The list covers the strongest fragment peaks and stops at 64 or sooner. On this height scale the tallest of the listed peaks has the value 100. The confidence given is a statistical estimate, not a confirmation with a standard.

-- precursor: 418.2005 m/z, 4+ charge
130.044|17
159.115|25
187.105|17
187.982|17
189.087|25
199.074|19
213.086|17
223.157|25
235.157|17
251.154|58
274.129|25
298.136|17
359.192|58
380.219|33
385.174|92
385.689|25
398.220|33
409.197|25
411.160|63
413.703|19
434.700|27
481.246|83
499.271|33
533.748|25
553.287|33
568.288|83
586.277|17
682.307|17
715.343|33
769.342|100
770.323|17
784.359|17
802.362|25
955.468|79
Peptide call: HLFTSESVSEGHPDK
P(correct): 99%
Alternatives: -
Modified residues: none; Monoisotopic mass: 1668.7744 Da; Precursor mass error: -0.9 ppm; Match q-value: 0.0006; Protein match: S-adenosylmethionine synthase (metK, P0A819); Residues: 4-18; Organism: Escherichia coli; Precursor neutral mass: 1668.773 Da; Order not fixed by the main ion series: H1-L2, S5-E6, E10-H12, P13-K15
Fragment ions: internal SV = 187.105, internal TS = 189.087, internal PD = 213.086, a2 = 223.157, b2 = 251.154, y3 = 359.192, y7²⁺ = 385.174, b3 = 398.220, internal SEGH = 411.160, prec-H2O⁴⁺ = 413.703, b4 = 499.271, y10-H2O²⁺ = 533.748, b5-H2O = 568.288, y6 = 682.307, b6 = 715.343, y7 = 769.342, b7-H2O = 784.359, b7 = 802.362

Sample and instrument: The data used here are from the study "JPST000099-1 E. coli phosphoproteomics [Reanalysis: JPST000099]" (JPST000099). This sample is of Escherichia coli origin. Recorded for this sample: extract: phosphopeptide enrichment. Proteins were digested with trypsin. MS/MS acquired on TripleTOF 5600.